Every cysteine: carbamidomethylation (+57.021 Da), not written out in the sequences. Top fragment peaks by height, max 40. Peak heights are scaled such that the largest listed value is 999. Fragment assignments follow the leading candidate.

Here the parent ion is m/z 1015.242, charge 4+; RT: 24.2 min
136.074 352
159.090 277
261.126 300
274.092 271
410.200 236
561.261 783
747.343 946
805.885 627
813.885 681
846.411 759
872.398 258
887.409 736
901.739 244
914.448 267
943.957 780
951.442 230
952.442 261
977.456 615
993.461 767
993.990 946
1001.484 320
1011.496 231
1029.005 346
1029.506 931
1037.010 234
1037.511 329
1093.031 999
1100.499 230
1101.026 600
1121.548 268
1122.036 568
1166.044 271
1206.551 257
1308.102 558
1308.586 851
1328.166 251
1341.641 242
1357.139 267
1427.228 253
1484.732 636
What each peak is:
561.26	y5
747.34	y6
846.41	y7
993.46	y8
1206.55	y10
1001.48	y18(2+)
1037.01	y19(2+)
410.20	b6(2+)
805.89	b13(2+)
887.41	b14(2+)
943.96	b15(2+)
1029.01	b17(2+)
1093.03	b18(2+)
1121.55	b19(2+)
1341.64	b23(2+)
136.07	immonium Y
159.09	immonium W
1037.51	y19(2+) iso1
Shortlist:
- YRRPMDVYETGIEYIVAQGPTNQGLNVM(ox)VWNQN(deam)GK 0.70
- YRRPMDVYETGIEYIVAQGPTNQGLNVM(ox)VWN(deam)QNGK 0.15
Too few site-determining ions to place the modification firmly.
Observed mass: 4056.939 Da

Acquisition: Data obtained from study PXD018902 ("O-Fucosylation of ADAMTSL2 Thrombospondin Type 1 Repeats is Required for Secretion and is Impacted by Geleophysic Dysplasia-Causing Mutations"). Derived from Mus musculus. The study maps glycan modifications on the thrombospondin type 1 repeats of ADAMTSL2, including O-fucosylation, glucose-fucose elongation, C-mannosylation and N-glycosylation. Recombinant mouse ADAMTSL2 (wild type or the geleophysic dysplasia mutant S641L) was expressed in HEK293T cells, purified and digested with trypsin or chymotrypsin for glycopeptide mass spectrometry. The protein sample was treated with trypsin for digestion. Measured on Q Exactive (HCD).